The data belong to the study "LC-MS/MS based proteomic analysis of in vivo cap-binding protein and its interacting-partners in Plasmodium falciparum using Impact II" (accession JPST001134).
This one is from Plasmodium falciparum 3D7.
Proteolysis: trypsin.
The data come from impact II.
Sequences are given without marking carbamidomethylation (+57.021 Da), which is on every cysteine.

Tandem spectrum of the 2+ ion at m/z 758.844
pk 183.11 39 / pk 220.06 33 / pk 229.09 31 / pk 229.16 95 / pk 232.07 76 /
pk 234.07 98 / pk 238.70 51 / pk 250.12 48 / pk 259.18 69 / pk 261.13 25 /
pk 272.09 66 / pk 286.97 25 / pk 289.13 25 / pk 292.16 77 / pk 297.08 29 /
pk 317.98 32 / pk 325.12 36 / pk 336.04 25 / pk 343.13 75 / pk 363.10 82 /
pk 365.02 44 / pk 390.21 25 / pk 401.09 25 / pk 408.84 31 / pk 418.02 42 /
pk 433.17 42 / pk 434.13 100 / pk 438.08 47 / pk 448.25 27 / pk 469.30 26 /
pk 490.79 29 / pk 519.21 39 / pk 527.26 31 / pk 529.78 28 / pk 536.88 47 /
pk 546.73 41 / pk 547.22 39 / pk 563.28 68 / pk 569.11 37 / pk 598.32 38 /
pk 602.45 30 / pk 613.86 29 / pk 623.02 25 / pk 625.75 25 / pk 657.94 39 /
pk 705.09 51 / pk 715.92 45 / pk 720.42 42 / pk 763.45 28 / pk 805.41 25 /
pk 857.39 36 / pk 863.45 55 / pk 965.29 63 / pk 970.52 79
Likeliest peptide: SDCAIIM(+15.99)FDVSSR
Estimated probability: 90%
Theoretical neutral mass: 1515.6698 Da | Bonds covered: 6 of 12 | Source protein: GTP-binding nuclear protein Ran (P38545) | Residues: 82-94 | Observed mass: 1515.673 Da | Order not fixed by the main ion series: S1-C3, M7-F8, V10-R13
What each peak is:
y4: 448.25
y5 +D: 563.28
y7 +M(+15.99)F: 857.39
b3 +SDC: 363.10
b4 +A: 434.13
b5 +I: 547.22